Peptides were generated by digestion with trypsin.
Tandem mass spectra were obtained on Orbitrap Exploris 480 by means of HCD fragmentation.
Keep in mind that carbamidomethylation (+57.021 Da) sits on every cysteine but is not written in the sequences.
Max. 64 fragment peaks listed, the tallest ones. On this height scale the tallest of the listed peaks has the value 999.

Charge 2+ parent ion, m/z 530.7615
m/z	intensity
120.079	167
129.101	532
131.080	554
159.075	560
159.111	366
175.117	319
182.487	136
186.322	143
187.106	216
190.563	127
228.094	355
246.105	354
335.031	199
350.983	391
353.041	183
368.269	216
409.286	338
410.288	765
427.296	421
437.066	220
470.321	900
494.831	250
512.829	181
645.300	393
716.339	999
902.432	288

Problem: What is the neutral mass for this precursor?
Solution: 1059.508 Da = 2 × (m/z − 1.00728).

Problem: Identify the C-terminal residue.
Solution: R, that is, arginine.

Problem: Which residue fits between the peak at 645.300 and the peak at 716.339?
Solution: A difference of 71.039 is observed; it matches alanine (A), residue mass 71.037.

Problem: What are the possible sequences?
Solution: {"SASVADAFHR": "confident, 99%"}

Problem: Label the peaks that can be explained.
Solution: y1 at 175.117, y5 at 645.300, y6 at 716.339, y8 at 902.432, b2 at 159.075, b3 at 246.105, b3-H2O at 228.094, a2 at 131.080, int. SV-CO at 159.111, int. SV at 187.106, Imm-F at 120.079

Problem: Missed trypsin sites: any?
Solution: Missed cleavages: none.